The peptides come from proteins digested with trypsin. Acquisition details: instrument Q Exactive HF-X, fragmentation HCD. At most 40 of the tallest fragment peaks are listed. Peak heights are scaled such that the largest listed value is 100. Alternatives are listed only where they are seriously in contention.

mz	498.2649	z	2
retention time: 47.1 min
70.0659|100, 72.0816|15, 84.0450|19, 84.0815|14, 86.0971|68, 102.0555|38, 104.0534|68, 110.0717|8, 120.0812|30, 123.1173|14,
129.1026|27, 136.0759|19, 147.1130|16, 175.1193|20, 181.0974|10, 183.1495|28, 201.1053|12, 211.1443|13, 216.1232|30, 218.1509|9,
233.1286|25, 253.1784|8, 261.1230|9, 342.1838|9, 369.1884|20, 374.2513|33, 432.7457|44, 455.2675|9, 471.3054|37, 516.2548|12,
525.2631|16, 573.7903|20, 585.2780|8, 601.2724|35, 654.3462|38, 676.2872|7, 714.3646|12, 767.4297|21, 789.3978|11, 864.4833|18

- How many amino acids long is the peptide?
  9 residues long.

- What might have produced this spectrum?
  MPLSTTFAK - 99%

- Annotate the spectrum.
  147.11 [y1], 218.15 [y2], 654.35 [y6], 767.43 [y7], 864.48 [y8], 432.75 [y8²⁺], 342.18 [b3], 129.10 [y1-H2O], 201.11 [a2], 183.15 [internal-PL-CO], 211.14 [internal-PL], 70.07 [Imm-P], 84.08 [Imm-K-NH3], 86.10 [Imm-L/I], 104.05 [Imm-M], 120.08 [Imm-F]

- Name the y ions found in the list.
  y1, y2, y6, y7 and y8.